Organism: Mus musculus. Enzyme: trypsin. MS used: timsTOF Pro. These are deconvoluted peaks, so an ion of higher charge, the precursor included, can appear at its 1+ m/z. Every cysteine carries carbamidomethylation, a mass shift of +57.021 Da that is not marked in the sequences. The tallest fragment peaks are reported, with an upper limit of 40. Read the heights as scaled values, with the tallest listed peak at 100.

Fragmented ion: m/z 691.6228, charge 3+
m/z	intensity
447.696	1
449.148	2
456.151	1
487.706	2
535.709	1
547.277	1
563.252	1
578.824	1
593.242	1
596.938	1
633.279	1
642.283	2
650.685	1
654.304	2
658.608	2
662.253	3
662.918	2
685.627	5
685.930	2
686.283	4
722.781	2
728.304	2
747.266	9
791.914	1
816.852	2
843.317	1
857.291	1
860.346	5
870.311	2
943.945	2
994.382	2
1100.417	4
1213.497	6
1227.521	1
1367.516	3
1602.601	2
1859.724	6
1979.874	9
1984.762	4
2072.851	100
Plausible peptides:
1) VNKECCHGDLLECADD(-18.01)R, probability 15%
2) VNKECCHGDLLECAD(-18.01)DR, probability 15%
Positional isomers that this scan does not fully resolve.
Assigned peaks for the leading candidate:
447.696	1	?
449.148	2	?
456.151	1	?
487.706	2	?
535.709	1	?
547.277	1	?
563.252	1	?
578.824	1	?
593.242	1	?
596.938	1	?
633.279	1	?
642.283	2	?
650.685	1	?
654.304	2	?
658.608	2	?
662.253	3	?
662.918	2	?
685.627	5	?
685.930	2	?
686.283	4	?
722.781	2	?
728.304	2	b12²⁺
747.266	9	y6
791.914	1	?
816.852	2	?
843.317	1	y7-NH3
857.291	1	?
860.346	5	y7
870.311	2	?
943.945	2	?
994.382	2	?
1100.417	4	b9
1213.497	6	b10
1227.521	1	?
1367.516	3	?
1602.601	2	y13
1859.724	6	y15
1979.874	9	?
1984.762	4	?
2072.851	100	parent